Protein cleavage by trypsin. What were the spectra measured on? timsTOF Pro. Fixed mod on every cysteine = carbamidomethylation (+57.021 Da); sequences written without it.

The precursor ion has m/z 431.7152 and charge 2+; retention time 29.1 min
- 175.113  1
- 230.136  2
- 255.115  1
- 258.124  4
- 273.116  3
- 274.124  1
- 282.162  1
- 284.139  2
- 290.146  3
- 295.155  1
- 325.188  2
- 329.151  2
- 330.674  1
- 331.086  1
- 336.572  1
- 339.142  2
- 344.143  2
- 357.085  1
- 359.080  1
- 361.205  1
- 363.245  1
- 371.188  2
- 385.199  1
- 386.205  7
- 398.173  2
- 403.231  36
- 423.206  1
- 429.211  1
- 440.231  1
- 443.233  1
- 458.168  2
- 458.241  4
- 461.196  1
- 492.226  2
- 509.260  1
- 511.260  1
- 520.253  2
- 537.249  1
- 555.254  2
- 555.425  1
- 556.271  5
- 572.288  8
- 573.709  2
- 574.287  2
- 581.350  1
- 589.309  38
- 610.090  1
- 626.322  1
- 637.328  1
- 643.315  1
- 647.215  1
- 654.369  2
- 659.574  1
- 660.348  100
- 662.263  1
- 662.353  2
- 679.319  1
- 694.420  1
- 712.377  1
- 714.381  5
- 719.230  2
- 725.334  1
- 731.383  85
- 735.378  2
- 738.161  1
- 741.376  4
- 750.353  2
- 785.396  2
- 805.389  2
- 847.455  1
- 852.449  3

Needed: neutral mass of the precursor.
From (m/z − 1.00728) × 2 we get 861.416 Da.

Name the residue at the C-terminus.
Arginine [R].

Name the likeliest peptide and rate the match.
MAAWLDR - 98%

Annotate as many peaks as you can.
[(290.146, "y2"), (403.231, "y3"), (589.309, "y4"), (295.155, "y4++"), (660.348, "y5"), (330.674, "y5++"), (731.383, "y6"), (274.124, "b3"), (273.116, "y2-NH3"), (386.205, "y3-NH3"), (572.288, "y4-NH3"), (643.315, "y5-NH3"), (423.206, "precursor-NH3++"), (258.124, "int. AW")]

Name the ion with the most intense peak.
Ion y5 is the peak at m/z 660.348: the last 5 residues (AWLDR), charge 1+.

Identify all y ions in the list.
y2, y3, y4, y5 and y6.